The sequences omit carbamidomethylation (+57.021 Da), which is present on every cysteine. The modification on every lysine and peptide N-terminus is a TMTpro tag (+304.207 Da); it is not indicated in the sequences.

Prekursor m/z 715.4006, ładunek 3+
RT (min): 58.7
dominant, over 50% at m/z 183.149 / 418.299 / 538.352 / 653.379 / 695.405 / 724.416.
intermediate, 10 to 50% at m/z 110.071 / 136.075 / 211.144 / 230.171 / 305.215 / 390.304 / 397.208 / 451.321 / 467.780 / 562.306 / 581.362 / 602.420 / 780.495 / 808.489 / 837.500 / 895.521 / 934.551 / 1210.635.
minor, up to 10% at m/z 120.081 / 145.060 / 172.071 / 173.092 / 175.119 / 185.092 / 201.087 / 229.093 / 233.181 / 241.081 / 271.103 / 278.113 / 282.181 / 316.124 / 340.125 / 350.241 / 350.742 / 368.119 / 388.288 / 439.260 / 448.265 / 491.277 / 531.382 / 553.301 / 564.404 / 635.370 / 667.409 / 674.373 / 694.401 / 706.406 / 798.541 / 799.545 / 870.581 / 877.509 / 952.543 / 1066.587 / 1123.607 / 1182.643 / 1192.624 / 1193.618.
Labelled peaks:
- y1, 451.32
- y2, 538.35
- y3, 653.38
- y4, 724.42
- y5, 837.50
- y6, 934.55
- y6(2+), 467.78
- b1, 418.30
- b2, 581.36
- b3, 695.41
- b4, 808.49
- b5, 895.52
- b6, 952.54
- b7, 1066.59
- b8, 1123.61
- b9, 1210.64
- y3-H2O, 635.37
- y4-H2O, 706.41
- b5-H2O, 877.51
- b9-H2O, 1192.62
- b9-NH3, 1193.62
- a1, 390.30
- a3, 667.41
- a4, 780.50
- a9, 1182.64
- int. SG, 145.06
- int. GN, 172.07
- int. PL-CO, 183.15
- int. SP, 185.09
- int. PL, 211.14
- int. GNG, 229.09
- int. YN, 278.11
- int. PLA, 282.18
- int. SGNG, 316.12
- int. PLAD, 397.21
- imm. Y, 136.08
- cleaved tag, 305.22
Peptide call: IYNISGNGSPLADSK (0.99)
Modified residues: only the fixed ones
Formula: C82[13C]14H156N20[15N]4O30
Calculated monoisotopic mass: 2143.1770 Da
Error: +1.4 ppm
Share of listed intensity explained: 81%
Bond coverage: 14 of 14
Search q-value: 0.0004
Protein: Borealin (CDCA8, Q53HL2)
Organism: Homo sapiens
Order not fixed by the main ion series: none

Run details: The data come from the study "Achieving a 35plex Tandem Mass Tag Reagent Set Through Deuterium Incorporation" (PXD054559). Sample from Homo sapiens. Sample details: material: cells. Digest: trypsin. Method used for fragmentation: HCD.